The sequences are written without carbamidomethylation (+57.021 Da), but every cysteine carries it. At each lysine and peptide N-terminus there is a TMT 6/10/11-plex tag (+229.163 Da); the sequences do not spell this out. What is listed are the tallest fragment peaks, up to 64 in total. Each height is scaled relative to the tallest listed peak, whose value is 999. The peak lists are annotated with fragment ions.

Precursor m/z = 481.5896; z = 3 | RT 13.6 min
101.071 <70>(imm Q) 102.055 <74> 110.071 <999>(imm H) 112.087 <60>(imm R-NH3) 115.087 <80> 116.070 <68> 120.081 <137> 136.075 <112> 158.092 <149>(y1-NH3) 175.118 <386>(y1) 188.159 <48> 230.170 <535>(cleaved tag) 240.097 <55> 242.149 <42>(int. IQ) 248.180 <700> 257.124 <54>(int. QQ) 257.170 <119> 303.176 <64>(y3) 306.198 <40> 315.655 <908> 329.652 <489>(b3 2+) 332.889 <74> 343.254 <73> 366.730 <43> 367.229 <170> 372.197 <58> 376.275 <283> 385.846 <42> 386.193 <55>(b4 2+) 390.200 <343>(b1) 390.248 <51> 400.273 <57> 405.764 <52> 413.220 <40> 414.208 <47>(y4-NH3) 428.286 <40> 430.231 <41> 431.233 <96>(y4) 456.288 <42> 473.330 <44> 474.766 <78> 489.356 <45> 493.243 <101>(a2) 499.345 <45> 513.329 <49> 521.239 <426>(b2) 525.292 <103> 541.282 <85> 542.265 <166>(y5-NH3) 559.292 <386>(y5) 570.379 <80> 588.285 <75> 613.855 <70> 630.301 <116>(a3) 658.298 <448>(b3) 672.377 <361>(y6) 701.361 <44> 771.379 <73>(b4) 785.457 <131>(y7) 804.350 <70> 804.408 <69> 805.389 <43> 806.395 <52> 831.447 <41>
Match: CMHLIQQGAR 99%
Precursor error: -1.1 ppm | Intensity explained: 56% | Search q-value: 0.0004 | Measured neutral mass: 1441.747 Da | Order not fixed by the main ion series: G8-A9

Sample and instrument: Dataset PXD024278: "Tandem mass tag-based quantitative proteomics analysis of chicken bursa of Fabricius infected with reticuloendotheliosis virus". Organism of origin: Gallus gallus. The study examines how reticuloendotheliosis virus infection changes the proteome of the chicken bursa of Fabricius over time. Uninfected control chickens were compared with chickens 7, 14, 21 and 28 days after intraperitoneal infection, three chickens per group, using TMT labelling with all groups pooled in each multiplexed set. Proteins were subjected to digestion with trypsin. Spectra were acquired by HCD fragmentation; the instrument was Q Exactive Plus.